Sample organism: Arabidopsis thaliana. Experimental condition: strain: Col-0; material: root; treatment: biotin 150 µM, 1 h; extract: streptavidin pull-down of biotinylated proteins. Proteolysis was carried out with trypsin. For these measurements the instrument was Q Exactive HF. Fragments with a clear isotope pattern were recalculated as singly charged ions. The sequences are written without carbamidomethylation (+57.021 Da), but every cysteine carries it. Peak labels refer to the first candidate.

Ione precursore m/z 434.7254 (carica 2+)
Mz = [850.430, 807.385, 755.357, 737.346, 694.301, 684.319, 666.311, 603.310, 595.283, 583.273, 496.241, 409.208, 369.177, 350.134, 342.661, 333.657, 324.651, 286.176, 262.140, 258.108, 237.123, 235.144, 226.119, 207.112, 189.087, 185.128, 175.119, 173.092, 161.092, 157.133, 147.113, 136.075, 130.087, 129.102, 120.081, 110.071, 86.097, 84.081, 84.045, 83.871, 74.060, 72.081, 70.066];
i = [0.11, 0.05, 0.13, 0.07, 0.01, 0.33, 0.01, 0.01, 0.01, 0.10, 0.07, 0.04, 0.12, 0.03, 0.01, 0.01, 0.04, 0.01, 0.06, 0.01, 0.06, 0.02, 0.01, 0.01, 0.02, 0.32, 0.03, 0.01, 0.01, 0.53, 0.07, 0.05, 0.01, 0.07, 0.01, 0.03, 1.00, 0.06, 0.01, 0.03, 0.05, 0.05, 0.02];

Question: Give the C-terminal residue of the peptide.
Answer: Lysine, i.e. K.

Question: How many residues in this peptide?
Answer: It has 8 residues.

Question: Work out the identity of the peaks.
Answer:
mz,ion
86.097,imm. L/I
157.133,a2
684.319,y6
185.128,b2
755.357,y7
369.177,y7-H2O++
583.273,y5
496.241,y4
147.113,y1
129.102,y1-H2O
737.346,y7-H2O
262.140,y2
84.081,imm. K-NH3
74.060,imm. T
409.208,y3
350.134,int SFD
189.087,int TS
333.657,y6-H2O++
130.087,y1-NH3
173.092,int AT
161.092,int TS-CO
666.311,y6-H2O
120.081,imm. F
342.661,y6++
286.176,b3

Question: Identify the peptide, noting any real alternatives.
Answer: LATSSFDK
Confidence in the match: 99%

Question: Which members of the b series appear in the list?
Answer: b2 and b3.

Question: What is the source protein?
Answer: Transcriptional corepressor LEUNIG_HOMOLOG (LUH, O48847), residues 567 to 574; number of other genes with the same peptide: 7.

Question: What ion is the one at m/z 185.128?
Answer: The m/z 185.128 peak is b2, meaning the first 2 residues (LA), charge 1+.